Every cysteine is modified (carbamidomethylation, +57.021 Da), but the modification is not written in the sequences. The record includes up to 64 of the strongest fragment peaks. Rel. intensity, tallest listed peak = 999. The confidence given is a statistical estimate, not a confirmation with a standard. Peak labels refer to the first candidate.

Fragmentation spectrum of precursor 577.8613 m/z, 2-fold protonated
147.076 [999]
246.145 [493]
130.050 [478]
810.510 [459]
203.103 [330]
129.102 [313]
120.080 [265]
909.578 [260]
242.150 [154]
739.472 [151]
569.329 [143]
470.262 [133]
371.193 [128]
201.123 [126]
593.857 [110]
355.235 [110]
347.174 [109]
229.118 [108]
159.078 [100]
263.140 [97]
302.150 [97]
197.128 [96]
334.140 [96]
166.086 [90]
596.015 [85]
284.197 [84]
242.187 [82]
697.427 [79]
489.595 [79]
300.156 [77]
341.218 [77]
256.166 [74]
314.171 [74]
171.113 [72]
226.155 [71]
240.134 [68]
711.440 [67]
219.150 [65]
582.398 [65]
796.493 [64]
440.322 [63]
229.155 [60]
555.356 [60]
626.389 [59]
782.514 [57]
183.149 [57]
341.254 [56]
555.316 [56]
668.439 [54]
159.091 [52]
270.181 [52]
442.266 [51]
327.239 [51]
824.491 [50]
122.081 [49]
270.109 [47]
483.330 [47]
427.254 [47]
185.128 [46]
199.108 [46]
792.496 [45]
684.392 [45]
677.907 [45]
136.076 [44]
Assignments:
147.076 → y(1)
246.145 → y(2)
242.187 → b(2)
341.254 → b(3)
440.322 → b(4)
555.356 → b(5)
668.439 → b(6)
739.472 → b(7)
810.510 → b(8)
909.578 → b(9)
130.050 → y(1)-17
229.118 → y(2)-17
470.262 → y(5)-17
792.496 → b(8)-18
782.514 → a(8)
171.113 → int AV
185.128 → int IA
242.150 → int AAV
256.166 → int IAA
270.181 → int AVV
300.156 → int DIA
314.171 → int VVD
327.239 → int KVV
341.218 → int AAVV
355.235 → int IAAV
371.193 → int DIAA
427.254 → int VVDI
442.266 → int KVVD
Match: LKVVDIAAVVQ, confident, 99%
PTMs: none
Elemental formula: C53H95N13O15
Calculated monoisotopic mass: 1153.7071 Da
Error: +0.9 ppm
Matched intensity: 57%
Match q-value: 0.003
Measured neutral mass: 1153.708 Da

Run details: Source species: Caenorhabditis elegans. Experimental condition: strain: syp-4::ha(ie29); gfp::cosa-1(meIs8); genotype: HA-tagged SYP-4, GFP-tagged COSA-1; material: meiotic nuclei from germline; time: young adult (48 hours after L1); medium: peptone-enriched nematode growth medium with E. coli OP50; treatment: bait: anti-HA antibody (SYP-4::HA); extract: anti-HA immunoprecipitation, in-gel digestion. Cleaved with chymotrypsin.